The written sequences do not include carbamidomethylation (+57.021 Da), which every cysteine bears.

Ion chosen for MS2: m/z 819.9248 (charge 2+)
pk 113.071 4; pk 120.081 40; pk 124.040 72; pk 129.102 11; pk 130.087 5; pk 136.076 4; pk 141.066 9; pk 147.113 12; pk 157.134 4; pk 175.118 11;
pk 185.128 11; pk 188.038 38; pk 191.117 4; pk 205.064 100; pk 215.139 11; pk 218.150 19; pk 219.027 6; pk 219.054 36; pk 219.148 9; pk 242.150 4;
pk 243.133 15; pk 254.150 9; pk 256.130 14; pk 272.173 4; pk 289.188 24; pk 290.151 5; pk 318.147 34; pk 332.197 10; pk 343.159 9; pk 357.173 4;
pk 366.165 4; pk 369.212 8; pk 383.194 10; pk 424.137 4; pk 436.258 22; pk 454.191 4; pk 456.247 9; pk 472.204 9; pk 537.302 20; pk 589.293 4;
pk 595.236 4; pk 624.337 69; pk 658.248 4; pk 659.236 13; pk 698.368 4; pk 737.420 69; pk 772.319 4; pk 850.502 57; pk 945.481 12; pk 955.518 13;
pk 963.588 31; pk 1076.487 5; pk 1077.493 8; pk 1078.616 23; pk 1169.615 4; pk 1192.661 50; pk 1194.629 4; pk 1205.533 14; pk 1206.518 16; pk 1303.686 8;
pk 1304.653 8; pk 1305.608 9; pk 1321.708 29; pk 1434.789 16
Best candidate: GM[Oxidation]LENDLLLSTFAAK (confidence 99%)
Modifications: oxidation on M2
Monoisotopic mass: 1637.8335 Da
Explained intensity: 68%
From protein: Succinate dehydrogenase assembly factor 2-A, mitochondrial (CG14757, Q4V5I9)
Position in protein: 81-95
Precursor neutral mass: 1637.835 Da
Explained peaks:
* 147.113 = y1
* 218.150 = y2
* 289.188 = y3
* 436.258 = y4
* 537.302 = y5
* 624.337 = y6
* 737.420 = y7
* 369.212 = y7(2+)
* 850.502 = y8
* 963.588 = y9
* 1078.616 = y10
* 1192.661 = y11
* 1321.708 = y12
* 1434.789 = y13
* 205.064 = b2
* 318.147 = b3
* 129.102 = y1-H2O
* 130.087 = y1-NH3
* 1303.686 = y12-H2O
* 141.066 = b2-CH4SO
* 254.150 = b3-CH4SO
* 383.194 = b4-CH4SO
* 658.248 = b6-H2O
* 659.236 = b6-NH3
* 772.319 = b7-NH3
* 290.151 = a3
* 215.139 = LE-CO internal
* 243.133 = LE internal
* 343.159 = NDL internal
* 456.247 = NDLL internal
* 472.204 = LEND internal
* 120.081 = immonium F

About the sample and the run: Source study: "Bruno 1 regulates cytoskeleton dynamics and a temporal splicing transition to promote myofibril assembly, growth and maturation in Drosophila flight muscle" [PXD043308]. The sample derives from Drosophila melanogaster. Experimental condition: material: flight muscle. The digest was prepared with trypsin. Instrument: Q Exactive HF (fragmentation by HCD).